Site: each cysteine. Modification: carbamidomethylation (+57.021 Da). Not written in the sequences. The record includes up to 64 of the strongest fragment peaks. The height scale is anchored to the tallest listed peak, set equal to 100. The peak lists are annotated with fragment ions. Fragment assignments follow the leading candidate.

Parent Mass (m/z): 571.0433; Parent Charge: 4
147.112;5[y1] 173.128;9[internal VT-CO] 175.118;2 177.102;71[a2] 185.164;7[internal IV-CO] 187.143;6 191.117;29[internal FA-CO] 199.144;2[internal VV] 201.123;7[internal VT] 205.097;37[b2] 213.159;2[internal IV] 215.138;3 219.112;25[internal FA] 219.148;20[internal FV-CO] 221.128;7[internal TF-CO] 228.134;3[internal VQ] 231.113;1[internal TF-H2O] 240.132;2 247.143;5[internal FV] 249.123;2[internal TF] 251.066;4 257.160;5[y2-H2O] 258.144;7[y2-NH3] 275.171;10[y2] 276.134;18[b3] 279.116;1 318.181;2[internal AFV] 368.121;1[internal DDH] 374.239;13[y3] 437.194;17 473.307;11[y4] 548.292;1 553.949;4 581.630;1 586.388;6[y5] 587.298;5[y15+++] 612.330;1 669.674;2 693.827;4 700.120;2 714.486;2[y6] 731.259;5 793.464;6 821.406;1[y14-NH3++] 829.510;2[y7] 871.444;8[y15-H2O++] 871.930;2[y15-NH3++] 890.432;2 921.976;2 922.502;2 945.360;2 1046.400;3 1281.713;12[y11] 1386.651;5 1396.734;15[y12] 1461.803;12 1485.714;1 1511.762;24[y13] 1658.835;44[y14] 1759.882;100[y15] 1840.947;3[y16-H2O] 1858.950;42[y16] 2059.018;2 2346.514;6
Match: GFAFVTFDDHDTVDKIVVQK
How sure: almost certain
Molecular formula: C105H157N25O32 | Explained intensity: 85% | Backbone bonds with an ion: 15 of 19 | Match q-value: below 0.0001 | Source protein: Heterogeneous nuclear ribonucleoprotein A3 (HNRNPA3, P51991) | Location: 168-187 | Taxon: Homo sapiens

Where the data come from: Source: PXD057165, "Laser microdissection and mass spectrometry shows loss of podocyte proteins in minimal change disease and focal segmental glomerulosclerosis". The biological source of the sample is Homo sapiens. Recorded for this sample: material: kidney glomeruli (laser-microdissected, FFPE biopsy); clinical group: membranous nephropathy. The sample was digested using trypsin. The instrument used was Q Exactive.